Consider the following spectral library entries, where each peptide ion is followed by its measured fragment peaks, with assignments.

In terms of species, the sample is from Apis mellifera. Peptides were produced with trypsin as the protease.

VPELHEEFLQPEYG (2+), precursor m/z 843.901
-----
70.066 Th / 312 imm P
72.085 Th / 73
84.046 Th / 82 imm E-H2O
86.097 Th / 112 imm L/I
101.072 Th / 38 imm Q
102.056 Th / 46 imm E
110.074 Th / 32 imm H
120.080 Th / 26 imm F
136.075 Th / 225 imm Y
199.108 Th / 425 internal PE-CO
208.108 Th / 34
209.100 Th / 23
227.102 Th / 999 internal PE
239.101 Th / 349 y2
242.151 Th / 46 internal LQ
247.114 Th / 47
265.113 Th / 25 internal EY-CO
267.111 Th / 31 internal HE
275.103 Th / 44 internal EY-H2O
293.118 Th / 28 internal EY
326.168 Th / 28 b3
338.135 Th / 59
350.137 Th / 62 y3-H2O
355.162 Th / 69 internal QPE
368.150 Th / 27 y3
380.193 Th / 24 internal ELH
390.174 Th / 197
417.701 Th / 40 b7^2+
441.691 Th / 28
447.192 Th / 56 y4-H2O
465.198 Th / 543 y4
466.207 Th / 51 y4 isotope
477.241 Th / 67 internal PELH
491.234 Th / 34 b8^2+
498.247 Th / 38
509.230 Th / 24 internal ELHE
533.781 Th / 54
547.786 Th / 27 b9^2+
556.799 Th / 25
562.272 Th / 34
575.240 Th / 53 y5-H2O
576.313 Th / 67 b5
606.290 Th / 53 internal PELHE
628.305 Th / 27
656.303 Th / 41
705.362 Th / 98 b6
735.329 Th / 65 internal PELHEE
784.366 Th / 44
834.403 Th / 108 b7
854.393 Th / 51
882.392 Th / 91
883.434 Th / 38
898.447 Th / 24
953.468 Th / 32 a8
967.474 Th / 28
981.468 Th / 203 b8
995.483 Th / 82
1066.547 Th / 26 a9
1094.545 Th / 184 b9
1111.580 Th / 88
1123.540 Th / 85
1194.616 Th / 40 a10
1205.595 Th / 28 b10-NH3
1222.605 Th / 294 b10
-----
Confidence in the match: 0.99

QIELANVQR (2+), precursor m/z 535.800
-----
70.066 Th / 111
72.085 Th / 61
84.043 Th / 360 imm E-H2O
86.098 Th / 533 imm L/I
102.055 Th / 627 imm E
129.068 Th / 309
130.068 Th / 48
131.053 Th / 64
153.080 Th / 54
169.064 Th / 106
170.096 Th / 90
175.118 Th / 348 y1
186.122 Th / 82
196.145 Th / 635
197.127 Th / 999
202.075 Th / 49
214.155 Th / 563 a2
215.131 Th / 102
224.140 Th / 322 b2-H2O
225.126 Th / 256 b2-NH3
226.126 Th / 71 b2-NH3 isotope
242.148 Th / 111 b2
243.135 Th / 126 internal IE
250.157 Th / 58
251.115 Th / 46
255.143 Th / 71
269.020 Th / 44
270.127 Th / 127
276.646 Th / 105
279.124 Th / 58
286.155 Th / 45 y2-NH3
287.141 Th / 55
299.180 Th / 43
303.174 Th / 194 y2
313.159 Th / 116
342.193 Th / 121 y6-NH3^2+
353.187 Th / 146 b3-H2O
354.159 Th / 92 b3-NH3
355.168 Th / 74
368.193 Th / 44
379.711 Th / 91
383.239 Th / 46
397.195 Th / 48
398.235 Th / 66 internal LANV
402.250 Th / 150 y3
424.213 Th / 57
430.200 Th / 56
471.698 Th / 80
499.265 Th / 134 y4-NH3
509.269 Th / 90
510.245 Th / 64
516.284 Th / 426 y4
526.789 Th / 344 p-H2O^2+
570.292 Th / 95 y5-NH3
587.322 Th / 854 y5
598.286 Th / 94
700.409 Th / 324 y6
701.433 Th / 100
787.436 Th / 45
811.448 Th / 60 y7-H2O
812.428 Th / 117 y7-NH3
829.441 Th / 577 y7
830.461 Th / 279
832.181 Th / 46
-----
Confidence in the match: 0.99